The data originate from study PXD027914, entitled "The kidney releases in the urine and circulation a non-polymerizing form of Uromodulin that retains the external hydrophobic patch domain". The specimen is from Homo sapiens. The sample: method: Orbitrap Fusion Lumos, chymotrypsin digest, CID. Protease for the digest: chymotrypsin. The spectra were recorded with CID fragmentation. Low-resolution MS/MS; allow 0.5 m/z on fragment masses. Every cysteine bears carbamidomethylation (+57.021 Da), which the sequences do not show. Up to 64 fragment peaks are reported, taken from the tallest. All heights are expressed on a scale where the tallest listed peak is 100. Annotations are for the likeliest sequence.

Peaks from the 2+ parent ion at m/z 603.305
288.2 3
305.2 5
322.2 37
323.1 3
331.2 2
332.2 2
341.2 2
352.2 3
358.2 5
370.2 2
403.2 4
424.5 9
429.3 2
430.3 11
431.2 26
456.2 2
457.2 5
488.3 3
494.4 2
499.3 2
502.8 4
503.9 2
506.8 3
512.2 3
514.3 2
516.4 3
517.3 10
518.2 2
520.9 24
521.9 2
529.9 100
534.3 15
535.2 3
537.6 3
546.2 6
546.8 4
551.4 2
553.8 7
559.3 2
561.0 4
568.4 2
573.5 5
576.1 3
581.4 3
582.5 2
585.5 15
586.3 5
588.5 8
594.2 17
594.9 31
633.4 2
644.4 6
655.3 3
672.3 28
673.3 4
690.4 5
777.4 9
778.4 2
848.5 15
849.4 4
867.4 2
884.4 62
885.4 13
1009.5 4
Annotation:
322.2,y2
534.3,y4
633.4,y5
690.4,y6
777.4,y7
848.5,y8
502.8,y9^2+
358.2,b3
429.3,b4
672.3,b7
884.4,b9
520.9,b10^2+
305.2,y2-NH3
517.3,y4-NH3
341.2,b3-NH3
655.3,b7-NH3
867.4,b9-NH3
644.4,a7
594.2,prec-H2O^2+
518.2,y4-NH3 iso1
535.2,y4 iso1
778.4,y7 iso1
849.4,y8 iso1
885.4,b9 iso1
Suggested sequence: SNRASGVPDRF, probability 0.99
Molecular formula: C50H80N18O17
Cleavages seen: 8 of 10
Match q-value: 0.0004
Source protein: Immunoglobulin kappa variable 2D-28 (IGKV2D-28, P01615)
Residues: 77-87
Protein's organism: Homo sapiens
Termini: one end was not made by the enzyme
Order taken from the database: S1-N2, P8-D9